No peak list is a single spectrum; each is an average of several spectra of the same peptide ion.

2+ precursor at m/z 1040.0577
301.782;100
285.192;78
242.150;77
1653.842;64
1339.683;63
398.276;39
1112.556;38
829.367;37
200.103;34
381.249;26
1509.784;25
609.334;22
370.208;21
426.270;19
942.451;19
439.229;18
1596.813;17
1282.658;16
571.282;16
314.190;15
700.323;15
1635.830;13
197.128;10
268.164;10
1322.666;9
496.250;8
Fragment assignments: 571.28: y5; 700.32: y6; 829.37: y7; 942.45: y8; 1112.56: y10; 1282.66: y12; 1339.68: y13; 1509.78: y15; 1596.81: y16; 1653.84: y17; 242.15: b3; 426.27: b5; 439.23: y4-H2O; 1322.67: y13-NH3; 1635.83: y17-H2O; 609.33: b8-H2O; 398.28: a5; 200.10: int. GAA
Leading candidate: IGAAIGSGIGGLGLIEENHTSL
Estimated confidence: very high
Lower-ranked matches: none found
PTMs: none
Theoretical neutral mass: 2078.1008 Da
Backbone bonds with an ion: 11 of 21

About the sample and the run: The specimen is from Escherichia coli. Method used for fragmentation: HCD.